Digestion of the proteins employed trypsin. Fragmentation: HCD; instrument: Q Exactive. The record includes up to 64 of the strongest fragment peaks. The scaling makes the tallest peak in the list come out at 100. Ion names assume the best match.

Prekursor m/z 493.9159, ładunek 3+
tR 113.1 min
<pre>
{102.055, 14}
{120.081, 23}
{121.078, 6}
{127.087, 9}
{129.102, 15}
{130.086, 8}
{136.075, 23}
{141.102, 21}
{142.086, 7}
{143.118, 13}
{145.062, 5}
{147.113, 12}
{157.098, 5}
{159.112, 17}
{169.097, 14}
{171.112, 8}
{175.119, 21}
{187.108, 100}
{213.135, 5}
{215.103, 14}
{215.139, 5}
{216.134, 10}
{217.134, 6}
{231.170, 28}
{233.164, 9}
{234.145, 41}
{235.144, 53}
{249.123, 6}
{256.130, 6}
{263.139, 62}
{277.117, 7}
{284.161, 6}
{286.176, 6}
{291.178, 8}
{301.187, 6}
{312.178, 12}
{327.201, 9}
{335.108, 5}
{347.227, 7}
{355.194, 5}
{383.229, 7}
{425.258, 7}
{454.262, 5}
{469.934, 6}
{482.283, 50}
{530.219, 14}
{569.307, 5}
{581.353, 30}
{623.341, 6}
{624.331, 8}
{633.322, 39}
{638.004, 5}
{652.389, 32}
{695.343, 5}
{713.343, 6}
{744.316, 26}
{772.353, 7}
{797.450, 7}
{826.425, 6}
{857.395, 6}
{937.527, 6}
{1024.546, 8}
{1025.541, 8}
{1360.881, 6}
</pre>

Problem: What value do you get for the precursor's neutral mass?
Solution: A neutral mass of 1478.726 Da follows from (m/z − 1.00728) × 3.

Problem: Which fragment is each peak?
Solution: 102.055 (immonium E); 120.081 (immonium F); 129.102 (y1-H2O); 130.086 (y1-NH3); 147.113 (y1); 187.108 (a2); 215.103 (b2); 216.134 (y2-H2O); 234.145 (y2); 347.227 (y3); 530.219 (int ERED); 623.341 (y5); 633.322 (y10²⁺); 744.316 (b6); 857.395 (b7)

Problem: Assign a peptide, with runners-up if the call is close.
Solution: DVEREDIEFISK
Probability: 99%
Alternatives: none